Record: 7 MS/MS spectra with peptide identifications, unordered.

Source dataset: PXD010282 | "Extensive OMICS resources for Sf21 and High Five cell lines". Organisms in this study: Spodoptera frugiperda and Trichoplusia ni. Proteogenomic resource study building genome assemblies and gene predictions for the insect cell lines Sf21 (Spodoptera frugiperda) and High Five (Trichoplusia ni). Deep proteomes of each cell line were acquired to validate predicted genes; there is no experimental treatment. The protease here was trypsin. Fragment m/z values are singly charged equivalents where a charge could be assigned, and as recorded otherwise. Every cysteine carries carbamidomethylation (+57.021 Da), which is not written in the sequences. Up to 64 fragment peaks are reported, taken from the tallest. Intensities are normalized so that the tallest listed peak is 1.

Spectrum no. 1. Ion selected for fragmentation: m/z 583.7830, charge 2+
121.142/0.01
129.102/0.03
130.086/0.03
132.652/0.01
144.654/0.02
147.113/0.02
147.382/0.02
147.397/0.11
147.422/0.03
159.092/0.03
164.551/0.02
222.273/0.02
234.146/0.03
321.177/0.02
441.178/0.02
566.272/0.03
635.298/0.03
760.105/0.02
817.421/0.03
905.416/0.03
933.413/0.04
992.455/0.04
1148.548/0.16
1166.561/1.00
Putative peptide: WYREPNSSK (strong)
Modifications: none
Theoretical neutral mass: 1165.5516 Da
Explained intensity: 69%
Observed mass: 1165.551 Da
Ions assigned: 147.113 (y1), 234.146 (y2), 321.177 (y3), 817.421 (y7), 635.298 (b4), 933.413 (b7), 129.102 (y1-18), 130.086 (y1-17), 1166.561 (parent), 159.092 (immonium W)

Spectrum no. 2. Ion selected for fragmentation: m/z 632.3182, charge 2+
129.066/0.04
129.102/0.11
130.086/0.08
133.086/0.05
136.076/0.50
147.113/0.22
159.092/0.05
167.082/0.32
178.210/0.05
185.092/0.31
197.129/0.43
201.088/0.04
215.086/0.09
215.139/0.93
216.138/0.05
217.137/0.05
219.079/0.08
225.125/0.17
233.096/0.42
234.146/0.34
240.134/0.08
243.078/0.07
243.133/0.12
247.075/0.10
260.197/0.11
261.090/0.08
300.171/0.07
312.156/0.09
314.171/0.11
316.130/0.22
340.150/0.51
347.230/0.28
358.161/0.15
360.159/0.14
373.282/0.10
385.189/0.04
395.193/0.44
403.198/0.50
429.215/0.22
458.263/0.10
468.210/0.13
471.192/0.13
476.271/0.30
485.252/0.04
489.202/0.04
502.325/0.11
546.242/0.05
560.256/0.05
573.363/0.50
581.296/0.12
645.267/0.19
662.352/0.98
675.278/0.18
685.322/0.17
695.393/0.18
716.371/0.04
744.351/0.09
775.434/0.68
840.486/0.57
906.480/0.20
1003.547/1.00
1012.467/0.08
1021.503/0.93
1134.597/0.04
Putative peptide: EIDMLWEISK (very strong)
Modifications: none
Theoretical neutral mass: 1262.6217 Da
Explained intensity: 50%
Observed mass: 1262.622 Da
Ions assigned: 147.113 (y1), 234.146 (y2), 347.230 (y3), 476.271 (y4), 662.352 (y5), 775.434 (y6), 906.480 (y7), 1021.503 (y8), 1134.597 (y9), 243.133 (b2), 358.161 (b3), 489.202 (b4), 129.102 (y1-18), 130.086 (y1-17), 216.138 (y2-18), 458.263 (y4-18), 225.125 (b2-18), 340.150 (b3-18), 471.192 (b4-18), 215.139 (a2), 219.079 (int. DM-28), 247.075 (int. DM), 300.171 (int. LW), 316.130 (int. WE), 360.159 (int. IDM), 429.215 (int. LWE), 546.242 (int. DMLW), 560.256 (int. MLWE), 159.092 (immonium W)

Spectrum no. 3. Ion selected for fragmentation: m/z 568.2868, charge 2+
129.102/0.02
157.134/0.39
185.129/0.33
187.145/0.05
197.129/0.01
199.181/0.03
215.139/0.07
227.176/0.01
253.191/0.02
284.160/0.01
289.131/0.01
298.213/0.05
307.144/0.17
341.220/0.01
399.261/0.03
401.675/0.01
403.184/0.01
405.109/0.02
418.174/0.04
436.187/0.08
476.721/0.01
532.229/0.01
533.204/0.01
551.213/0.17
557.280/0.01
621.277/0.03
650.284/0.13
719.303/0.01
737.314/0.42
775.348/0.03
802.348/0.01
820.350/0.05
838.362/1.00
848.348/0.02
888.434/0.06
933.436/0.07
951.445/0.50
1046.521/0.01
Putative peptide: ALITSVDECK (very strong)
Modifications: only the fixed ones
Theoretical neutral mass: 1134.5591 Da
Explained intensity: 94%
Observed mass: 1134.559 Da
Ions assigned: 307.144 (y2), 436.187 (y3), 551.213 (y4), 650.284 (y5), 737.314 (y6), 838.362 (y7), 951.445 (y8), 185.129 (b2), 298.213 (b3), 399.261 (b4), 129.102 (y1-18), 289.131 (y2-18), 418.174 (y3-18), 533.204 (y4-18), 719.303 (y6-18), 820.350 (y7-18), 933.436 (y8-18), 1046.521 (y9-18), 157.134 (a2), 187.145 (int. IT-28), 197.129 (int. IT-18), 199.181 (int. LI-28), 215.139 (int. IT), 227.176 (int. LI), 403.184 (int. TSVD), 405.109 (int. DEC)

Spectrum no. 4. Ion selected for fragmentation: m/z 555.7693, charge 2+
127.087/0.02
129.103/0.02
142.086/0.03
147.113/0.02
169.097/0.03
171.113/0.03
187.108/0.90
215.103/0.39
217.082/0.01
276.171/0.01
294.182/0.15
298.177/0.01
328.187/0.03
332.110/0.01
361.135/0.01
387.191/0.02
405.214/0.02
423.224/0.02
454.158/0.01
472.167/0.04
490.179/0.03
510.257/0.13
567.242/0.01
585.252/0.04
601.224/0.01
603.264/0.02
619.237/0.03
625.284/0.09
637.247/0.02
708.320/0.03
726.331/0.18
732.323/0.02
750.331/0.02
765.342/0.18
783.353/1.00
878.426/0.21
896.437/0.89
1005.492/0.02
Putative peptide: DVLGTDSEFK (very strong)
Modifications: none
Theoretical neutral mass: 1109.5241 Da
Explained intensity: 92%
Observed mass: 1109.524 Da
Ions assigned: 147.113 (y1), 294.182 (y2), 423.224 (y3), 510.257 (y4), 625.284 (y5), 726.331 (y6), 783.353 (y7), 896.437 (y8), 215.103 (b2), 328.187 (b3), 129.103 (y1-18), 276.171 (y2-18), 405.214 (y3-18), 708.320 (y6-18), 765.342 (y7-18), 878.426 (y8-18), 187.108 (a2), 171.113 (int. LG), 217.082 (int. TD), 332.110 (int. DSE), 361.135 (int. GTDS), 387.191 (int. LGTD)

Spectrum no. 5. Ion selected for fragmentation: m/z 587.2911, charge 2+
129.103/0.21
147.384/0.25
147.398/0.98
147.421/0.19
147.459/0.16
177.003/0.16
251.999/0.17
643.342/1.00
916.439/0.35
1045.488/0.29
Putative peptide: KESADPEEIR (strong)
Modifications: none
Theoretical neutral mass: 1172.5673 Da
Explained intensity: 44%
Observed mass: 1172.568 Da
Ions assigned: 643.342 (y5), 916.439 (y8), 1045.488 (y9)

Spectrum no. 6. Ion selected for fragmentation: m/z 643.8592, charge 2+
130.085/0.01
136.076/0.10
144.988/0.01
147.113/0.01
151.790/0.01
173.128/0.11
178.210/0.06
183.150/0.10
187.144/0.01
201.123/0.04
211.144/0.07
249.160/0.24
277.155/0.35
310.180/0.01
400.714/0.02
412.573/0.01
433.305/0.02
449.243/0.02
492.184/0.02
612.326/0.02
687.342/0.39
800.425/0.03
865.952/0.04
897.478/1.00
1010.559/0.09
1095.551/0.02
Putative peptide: IYIPLPTQEGR (strong)
Modifications: none
Theoretical neutral mass: 1285.7030 Da
Explained intensity: 85%
Observed mass: 1285.704 Da
Ions assigned: 687.342 (y6), 800.425 (y7), 400.714 (y7^2), 897.478 (y8), 449.243 (y8^2), 1010.559 (y9), 277.155 (b2), 249.160 (a2), 183.150 (int. IP-28), 211.144 (int. IP), 136.076 (immonium Y)

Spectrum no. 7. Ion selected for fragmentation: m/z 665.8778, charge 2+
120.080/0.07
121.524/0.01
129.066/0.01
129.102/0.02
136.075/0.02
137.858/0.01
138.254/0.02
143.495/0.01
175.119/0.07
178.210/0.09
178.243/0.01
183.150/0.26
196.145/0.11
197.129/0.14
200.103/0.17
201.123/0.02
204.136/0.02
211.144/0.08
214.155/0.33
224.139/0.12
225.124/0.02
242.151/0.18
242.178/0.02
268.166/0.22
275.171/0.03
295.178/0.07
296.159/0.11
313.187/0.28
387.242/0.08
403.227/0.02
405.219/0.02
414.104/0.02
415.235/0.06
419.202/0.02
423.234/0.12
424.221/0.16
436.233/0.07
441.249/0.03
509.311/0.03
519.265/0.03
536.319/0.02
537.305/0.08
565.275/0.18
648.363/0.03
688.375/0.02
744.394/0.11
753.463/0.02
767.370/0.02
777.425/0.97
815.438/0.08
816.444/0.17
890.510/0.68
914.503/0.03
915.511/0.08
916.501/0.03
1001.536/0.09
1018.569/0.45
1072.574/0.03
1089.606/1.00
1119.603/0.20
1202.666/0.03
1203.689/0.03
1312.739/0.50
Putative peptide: QLAQIIVENFR (strong); or QLAQLIVENFR (very weak)
Mass alone cannot separate the I and L versions.
Modifications: none
Theoretical neutral mass: 1329.7405 Da
Explained intensity: 66%
Observed mass: 1329.741 Da
Ions assigned, taking the likeliest candidate: 175.119 (y1), 436.233 (y3), 565.275 (y4), 777.425 (y6), 890.510 (y7), 1018.569 (y8), 1089.606 (y9), 242.151 (b2), 313.187 (b3), 441.249 (b4), 419.202 (y3-17), 1001.536 (y8-17), 1072.574 (y9-17), 224.139 (b2-18), 225.124 (b2-17), 295.178 (b3-18), 296.159 (b3-17), 423.234 (b4-18), 424.221 (b4-17), 536.319 (b5-18), 537.305 (b5-17), 214.155 (a2), 200.103 (int. AQ), 120.080 (immonium F)